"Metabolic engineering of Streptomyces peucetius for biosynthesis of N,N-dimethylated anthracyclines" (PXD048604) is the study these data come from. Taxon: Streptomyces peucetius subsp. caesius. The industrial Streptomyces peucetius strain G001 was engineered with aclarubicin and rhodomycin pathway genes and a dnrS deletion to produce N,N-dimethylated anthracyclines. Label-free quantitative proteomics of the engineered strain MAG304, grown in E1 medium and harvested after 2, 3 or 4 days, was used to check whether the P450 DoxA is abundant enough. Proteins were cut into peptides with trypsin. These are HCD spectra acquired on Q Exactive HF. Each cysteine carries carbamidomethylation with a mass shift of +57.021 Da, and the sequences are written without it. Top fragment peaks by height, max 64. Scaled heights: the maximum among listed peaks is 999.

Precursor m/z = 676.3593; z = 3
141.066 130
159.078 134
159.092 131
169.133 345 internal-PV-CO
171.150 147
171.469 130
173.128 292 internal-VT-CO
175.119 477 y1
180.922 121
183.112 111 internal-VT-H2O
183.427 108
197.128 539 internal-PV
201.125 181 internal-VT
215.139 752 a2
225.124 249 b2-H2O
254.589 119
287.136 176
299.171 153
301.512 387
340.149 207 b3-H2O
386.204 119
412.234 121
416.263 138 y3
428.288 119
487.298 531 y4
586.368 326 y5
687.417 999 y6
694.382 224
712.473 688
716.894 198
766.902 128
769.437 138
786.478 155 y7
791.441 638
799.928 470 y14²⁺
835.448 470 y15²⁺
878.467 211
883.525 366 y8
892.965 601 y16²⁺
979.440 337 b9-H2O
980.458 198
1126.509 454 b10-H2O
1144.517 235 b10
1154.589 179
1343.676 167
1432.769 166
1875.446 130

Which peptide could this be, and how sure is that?
ELDAGERPEFPVTVAIQR
Confidence: near certain

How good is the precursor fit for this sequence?
The deviation from the calculated m/z of 676.3567 is +3.8 ppm.

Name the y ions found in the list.
y1, y3, y4, y5, y6, y7, y8, y14, y15 and y16.